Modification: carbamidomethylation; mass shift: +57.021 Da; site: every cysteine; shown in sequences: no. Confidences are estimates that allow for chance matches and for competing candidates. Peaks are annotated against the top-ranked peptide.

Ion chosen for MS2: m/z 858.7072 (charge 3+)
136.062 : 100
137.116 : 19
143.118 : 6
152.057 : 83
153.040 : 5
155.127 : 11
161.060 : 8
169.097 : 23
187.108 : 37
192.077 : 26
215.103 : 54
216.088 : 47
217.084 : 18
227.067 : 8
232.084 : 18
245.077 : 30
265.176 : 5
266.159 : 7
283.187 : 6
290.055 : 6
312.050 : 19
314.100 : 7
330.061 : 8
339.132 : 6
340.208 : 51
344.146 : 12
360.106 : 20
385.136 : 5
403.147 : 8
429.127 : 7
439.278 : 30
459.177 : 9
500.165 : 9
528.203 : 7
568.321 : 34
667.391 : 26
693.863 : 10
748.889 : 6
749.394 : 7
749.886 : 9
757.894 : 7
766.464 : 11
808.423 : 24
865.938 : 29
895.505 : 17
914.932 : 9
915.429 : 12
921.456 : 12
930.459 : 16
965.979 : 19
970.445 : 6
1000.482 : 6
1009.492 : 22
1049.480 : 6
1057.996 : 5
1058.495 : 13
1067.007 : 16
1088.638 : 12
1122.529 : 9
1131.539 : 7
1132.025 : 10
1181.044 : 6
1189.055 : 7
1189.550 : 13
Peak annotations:
y1	155.127
y2	283.187
y3	340.208
y4	439.278
y5	568.321
y6	667.391
y7	766.464
y8	895.505
y10	1088.638
y16^2	914.932
y19^2	1058.495
b2	215.103
b3	344.146
b4	459.177
y1-H2O	137.116
y2-H2O	265.176
y2-NH3	266.159
y13-H3PO4^2	693.863
y14-H3PO4^2	757.894
y15-H3PO4^2	808.423
y16-H3PO4^2	865.938
y17-H3PO4^2	930.459
y17-H2O^2	970.445
y18-H3PO4^2	965.979
y19-H3PO4^2	1009.492
y19-H2O^2	1049.480
y20-H3PO4^2	1067.007
y21-H3PO4^2	1131.539
y22-H3PO4^2	1189.055
b5-H2O	528.203
a2	187.108
internal DT	217.084
internal DE-H2O	227.067
internal DE	245.077
internal DED	360.106
internal EDSA	403.147
y16^2 iso1	915.429
y21-H3PO4^2 iso1	1132.025
y22-H3PO4^2 iso1	1189.550
Best match: VDEDSAEDTQS[+79.9663]NDGK[+8.0142]EVVEVGQK[+8.0142]
Confidence: 0.95
Modified residues: phosphorylation on S11, a heavy SILAC label on K15 and a heavy SILAC label on K23
Error: +0.3 ppm
Backbone bonds with an ion: 13 of 22
Observed mass: 2573.100 Da

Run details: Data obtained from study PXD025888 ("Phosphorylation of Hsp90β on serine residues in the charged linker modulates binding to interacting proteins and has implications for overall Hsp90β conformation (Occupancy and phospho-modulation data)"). Species: Homo sapiens. Instrument: Orbitrap Fusion.